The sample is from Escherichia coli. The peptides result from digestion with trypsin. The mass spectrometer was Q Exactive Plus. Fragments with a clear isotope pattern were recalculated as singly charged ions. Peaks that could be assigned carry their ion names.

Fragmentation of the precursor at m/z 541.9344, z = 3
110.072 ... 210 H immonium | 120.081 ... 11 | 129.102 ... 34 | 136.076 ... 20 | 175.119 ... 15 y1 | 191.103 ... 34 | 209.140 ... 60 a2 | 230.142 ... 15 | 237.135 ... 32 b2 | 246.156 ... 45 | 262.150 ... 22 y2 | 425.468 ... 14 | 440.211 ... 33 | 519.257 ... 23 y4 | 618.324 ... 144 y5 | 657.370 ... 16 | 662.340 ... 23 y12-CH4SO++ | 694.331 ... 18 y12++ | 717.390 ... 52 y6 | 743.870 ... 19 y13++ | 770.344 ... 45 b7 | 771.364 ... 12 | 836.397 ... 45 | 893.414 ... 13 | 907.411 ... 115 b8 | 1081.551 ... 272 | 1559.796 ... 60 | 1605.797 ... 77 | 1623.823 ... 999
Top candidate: HVM[Oxidation]SIADHVVQESR
Estimated probability: 0.99
Formula: C67H110N22O23S
Source protein: Ribosomal silencing factor RsfS (rsfS, P0AAT6)
Location: 47-60
Order not shown by the fragments: M3-D7, Q11-E12